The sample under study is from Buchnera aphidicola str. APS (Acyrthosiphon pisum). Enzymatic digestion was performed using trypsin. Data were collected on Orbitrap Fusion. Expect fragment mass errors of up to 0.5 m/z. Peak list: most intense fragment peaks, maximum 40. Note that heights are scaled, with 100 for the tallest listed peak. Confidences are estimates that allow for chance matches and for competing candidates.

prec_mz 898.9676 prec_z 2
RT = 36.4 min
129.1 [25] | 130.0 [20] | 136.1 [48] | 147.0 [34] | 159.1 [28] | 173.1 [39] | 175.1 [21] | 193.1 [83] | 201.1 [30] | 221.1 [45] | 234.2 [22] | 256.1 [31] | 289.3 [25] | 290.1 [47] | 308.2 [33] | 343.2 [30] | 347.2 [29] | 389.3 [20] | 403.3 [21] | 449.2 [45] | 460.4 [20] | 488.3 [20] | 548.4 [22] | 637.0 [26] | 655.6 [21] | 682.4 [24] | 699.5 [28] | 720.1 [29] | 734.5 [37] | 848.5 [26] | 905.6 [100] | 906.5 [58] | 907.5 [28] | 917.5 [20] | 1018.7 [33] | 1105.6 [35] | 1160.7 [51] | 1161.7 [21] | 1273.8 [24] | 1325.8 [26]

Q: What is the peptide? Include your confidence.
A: SSVSYIDQENTLILSK 99%

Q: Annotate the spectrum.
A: 234.2 y2 +SK, 347.2 y3 +L, 460.4 y4 +I, 917.5 y8, 1160.7 y10 +DQ, 1273.8 y11 +I, 175.1 b2 +SS, 129.1 y1-H2O, 256.1 b3-H2O, 343.2 b4-H2O, 147.0 y1 or a2, 637.0 b6 or y11++, 136.1 Y immonium, 1161.7 y10 isotope

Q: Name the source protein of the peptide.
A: Sulfite reductase [NADPH] flavoprotein alpha-component (cysJ, P57503), residues 215 to 230.